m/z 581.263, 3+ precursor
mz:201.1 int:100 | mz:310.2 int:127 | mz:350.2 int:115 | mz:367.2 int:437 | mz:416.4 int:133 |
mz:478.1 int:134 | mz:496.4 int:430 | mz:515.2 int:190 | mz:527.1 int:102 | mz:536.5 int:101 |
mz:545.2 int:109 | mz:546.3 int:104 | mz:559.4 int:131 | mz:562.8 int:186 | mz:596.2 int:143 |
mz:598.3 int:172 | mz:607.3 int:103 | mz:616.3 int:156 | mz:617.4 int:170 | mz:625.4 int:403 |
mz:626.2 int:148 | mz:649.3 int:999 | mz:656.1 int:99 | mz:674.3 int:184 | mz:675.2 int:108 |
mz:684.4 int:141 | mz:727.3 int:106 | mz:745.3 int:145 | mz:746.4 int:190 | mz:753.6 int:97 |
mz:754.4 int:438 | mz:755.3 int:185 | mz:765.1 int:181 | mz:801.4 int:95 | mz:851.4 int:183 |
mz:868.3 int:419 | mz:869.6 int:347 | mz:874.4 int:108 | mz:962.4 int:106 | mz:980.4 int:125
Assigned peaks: {"y2": 310.2, "y3": 367.2, "y4": 496.4, "y5": 625.4, "y6": 754.4, "y7": 868.3, "b2": 201.1, "b6": 616.3, "b7": 745.3, "b8": 874.4, "b10^2": 559.4, "y3-NH3": 350.2, "y5-H2O": 607.3, "y8-NH3": 980.4, "b6-H2O": 598.3, "y5 13C": 626.2, "y6 13C": 755.3}
Likeliest peptide: SLKGETEENEEEGYK
Confidence: firm, 99%
Other contenders: none close
Modified residues: none
Calculated monoisotopic mass: 1740.7690 Da
Backbone bonds with an ion: 9 of 14
Order not fixed by the main ion series: S1-L2, K3-T6, Y14-K15

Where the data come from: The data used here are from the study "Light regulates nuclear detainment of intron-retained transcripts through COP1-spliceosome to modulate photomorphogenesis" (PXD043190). This sample is of Arabidopsis thaliana origin. Sample conditions: genotype: DCS6 overexpression (YFP tag); treatment: immunoprecipitation bait DCS6 (YFP tag). Peptides were produced with trypsin as the protease. Spectra were recorded on Orbitrap Fusion using HCD fragmentation. Expect fragment mass errors of up to 0.5 m/z.